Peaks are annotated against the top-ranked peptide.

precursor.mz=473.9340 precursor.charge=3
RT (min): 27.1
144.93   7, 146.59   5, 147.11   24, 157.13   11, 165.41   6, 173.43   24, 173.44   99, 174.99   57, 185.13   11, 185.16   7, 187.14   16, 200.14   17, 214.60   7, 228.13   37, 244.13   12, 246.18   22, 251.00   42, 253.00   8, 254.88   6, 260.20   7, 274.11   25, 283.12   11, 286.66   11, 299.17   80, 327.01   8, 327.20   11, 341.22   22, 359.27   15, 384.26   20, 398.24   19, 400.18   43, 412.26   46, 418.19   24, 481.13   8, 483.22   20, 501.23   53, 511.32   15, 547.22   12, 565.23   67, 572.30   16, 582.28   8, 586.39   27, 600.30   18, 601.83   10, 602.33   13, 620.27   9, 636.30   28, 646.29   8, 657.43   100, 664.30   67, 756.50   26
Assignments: 147.11 (y1); 244.13 (b2); 246.18 (y2); 274.11 (b5-H2O++); 283.12 (b5++); 299.17 (ALN internal); 327.20 (NLV internal); 341.22 (LNL internal); 359.27 (y3); 398.24 (VALN internal); 400.18 (b4-H2O); 412.26 (ALNL internal); 418.19 (b4); 501.23 (b5-CH4SO); 547.22 (b5-H2O); 565.23 (b5); 586.39 (y5); 600.30 (b6-CH4SO); 636.30 (a6); 646.29 (b6-H2O); 657.43 (y6); 664.30 (b6); 756.50 (y7)
Likeliest peptide: KDSSM[Oxidation]VVALNLVK (99%)
Modified residues: oxidation on M5 | Calculated monoisotopic mass: 1418.7803 Da | Error: -0.1 ppm | Share of listed intensity explained: 60% | Backbone bonds with an ion: 9 of 12 | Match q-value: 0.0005 | Organism: Clostridioides difficile | Measured neutral mass: 1418.780 Da | Residues whose order the peaks leave open: K1-D2, L9-N10

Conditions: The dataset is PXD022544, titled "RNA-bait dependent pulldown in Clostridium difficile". Material from Clostridioides difficile 630 was analysed. Sample details: strain: 630; material: cell lysate; extract: RNA-bait pull-down eluate (streptavidin beads). enzyme=trypsin. Instrument: Orbitrap Fusion (fragmentation by HCD).